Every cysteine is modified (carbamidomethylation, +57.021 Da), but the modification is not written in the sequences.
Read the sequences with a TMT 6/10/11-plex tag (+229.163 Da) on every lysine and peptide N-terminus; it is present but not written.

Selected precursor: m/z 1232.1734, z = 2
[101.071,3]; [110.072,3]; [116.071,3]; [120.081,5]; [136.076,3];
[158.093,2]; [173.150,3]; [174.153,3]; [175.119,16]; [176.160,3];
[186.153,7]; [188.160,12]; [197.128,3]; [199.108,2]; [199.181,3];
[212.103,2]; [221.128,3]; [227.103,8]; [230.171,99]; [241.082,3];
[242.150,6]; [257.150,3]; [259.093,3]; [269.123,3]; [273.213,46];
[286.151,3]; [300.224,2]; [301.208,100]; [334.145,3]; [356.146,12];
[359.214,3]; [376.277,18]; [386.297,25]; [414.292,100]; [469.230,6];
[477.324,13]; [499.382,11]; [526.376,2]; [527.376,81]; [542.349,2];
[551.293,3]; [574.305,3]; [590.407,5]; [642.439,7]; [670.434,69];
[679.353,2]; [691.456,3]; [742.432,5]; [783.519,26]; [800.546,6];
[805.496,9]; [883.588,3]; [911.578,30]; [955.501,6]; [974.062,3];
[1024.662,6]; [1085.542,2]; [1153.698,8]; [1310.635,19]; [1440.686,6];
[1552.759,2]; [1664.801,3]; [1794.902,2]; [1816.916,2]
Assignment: ALLE(me)LQLEPEELYQTFQR, low, 45% / ALLE(me)LQLEPEEIYQTFQR, low, 45%
Measured neutral mass: 2462.332 Da
Fragment annotation (first sequence): 101.071 Imm-Q, 120.081 Imm-F, 136.076 Imm-Y, 158.093 y1-NH3, 175.119 y1, 199.108 int(EP-CO), 227.103 int(EP), 230.171 whole tag, 241.082 int(EE-H2O), 242.150 int(LQ), 257.150 int(LE(me)), 259.093 int(EE), 273.213 a1, 286.151 y2-NH3, 301.208 b1, 356.146 int(EPE), 386.297 a2, 414.292 b2, 469.230 int(LEPE), 499.382 a3, 527.376 b3, 551.293 y4, 642.439 a4, 670.434 b4, 679.353 y5, 783.519 b5, 883.588 a6, 911.578 b6, 955.501 y7, 1024.662 b7, 1153.698 b8, 1310.635 y10, 1552.759 y12

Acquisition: The sample comes from Mus musculus. The proteins had been digested by trypsin. Tandem mass spectra were obtained on Q Exactive by means of HCD fragmentation.